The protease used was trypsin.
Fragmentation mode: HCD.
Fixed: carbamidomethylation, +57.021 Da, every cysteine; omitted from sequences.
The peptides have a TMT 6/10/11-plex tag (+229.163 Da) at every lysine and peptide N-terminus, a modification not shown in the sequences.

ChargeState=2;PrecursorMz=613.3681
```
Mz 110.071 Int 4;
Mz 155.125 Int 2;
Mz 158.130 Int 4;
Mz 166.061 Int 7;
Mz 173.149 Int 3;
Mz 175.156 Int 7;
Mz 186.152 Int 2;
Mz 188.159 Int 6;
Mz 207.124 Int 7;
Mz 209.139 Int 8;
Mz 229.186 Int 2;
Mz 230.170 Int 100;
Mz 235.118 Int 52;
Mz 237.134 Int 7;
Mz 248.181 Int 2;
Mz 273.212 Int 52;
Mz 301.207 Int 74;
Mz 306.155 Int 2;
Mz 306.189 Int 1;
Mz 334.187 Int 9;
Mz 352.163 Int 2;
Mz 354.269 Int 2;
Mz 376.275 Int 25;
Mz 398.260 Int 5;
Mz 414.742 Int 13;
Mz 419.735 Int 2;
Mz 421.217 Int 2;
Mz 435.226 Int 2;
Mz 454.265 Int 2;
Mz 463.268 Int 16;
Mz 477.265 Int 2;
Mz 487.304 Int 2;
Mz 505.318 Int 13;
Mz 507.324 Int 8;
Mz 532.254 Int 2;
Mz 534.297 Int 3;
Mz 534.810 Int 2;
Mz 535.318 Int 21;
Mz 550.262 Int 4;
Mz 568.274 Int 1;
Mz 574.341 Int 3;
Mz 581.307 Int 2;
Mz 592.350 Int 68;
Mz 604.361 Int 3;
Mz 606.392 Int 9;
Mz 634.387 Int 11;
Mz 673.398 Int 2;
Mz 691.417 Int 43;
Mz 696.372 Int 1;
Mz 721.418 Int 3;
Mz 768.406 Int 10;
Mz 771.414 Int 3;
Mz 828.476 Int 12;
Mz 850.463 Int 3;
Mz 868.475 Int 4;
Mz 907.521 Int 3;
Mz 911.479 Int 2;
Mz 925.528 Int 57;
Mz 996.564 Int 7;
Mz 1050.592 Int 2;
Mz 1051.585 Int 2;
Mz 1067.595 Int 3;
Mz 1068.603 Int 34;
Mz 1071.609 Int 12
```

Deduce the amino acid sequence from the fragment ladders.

The precursor at m/z 613.3681 with charge 2+ has a neutral mass of 1224.722 Da.

y series, read from the C-terminus, starting from water plus a proton (19.018):
y1 376.275: +357.257 = K(+229.16)
y2 505.318: +129.043 = E
y3 592.350: +87.032 = S
y4 691.417: +99.067 = V
y5 828.476: +137.059 = H
y6 925.528: +97.052 = P
Delta (MH+ - last y): 300.20 = A with the terminal +229.16

b ladder as read from the N-terminus, with a proton (1.007) as the base:
b1 301.207: +300.200 = A with the terminal +229.16
b2 398.260: +97.053 = P
b3 535.318: +137.058 = H
b4 634.387: +99.069 = V
b5 721.418: +87.031 = S
b6 850.463: +129.045 = E
Beyond the last b ion, up to the whole peptide (MH+, less water): 357.26 = K(+229.16)

The spectrum is assigned to APHVSEK, calculated mass 1224.723 Da.

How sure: 99%
Fragment matches: 376.28 [y1], 505.32 [y2], 592.35 [y3], 691.42 [y4], 828.48 [y5], 414.74 [y5^2+], 925.53 [y6], 463.27 [y6^2+], 301.21 [b1], 398.26 [b2], 535.32 [b3], 634.39 [b4], 721.42 [b5], 850.46 [b6], 487.30 [y2-H2O], 574.34 [y3-H2O], 907.52 [y6-H2O], 454.27 [y6-H2O^2+], 273.21 [a1], 507.32 [a3], 606.39 [a4], 604.36 [prec-H2O^2+], 207.12 [PH-CO internal], 209.14 [HV-CO internal], 235.12 [PH internal], 237.13 [HV internal], 334.19 [PHV internal], 421.22 [PHVS internal], 550.26 [PHVSE internal], 110.07 [imm(H)], 230.17 [tag ion]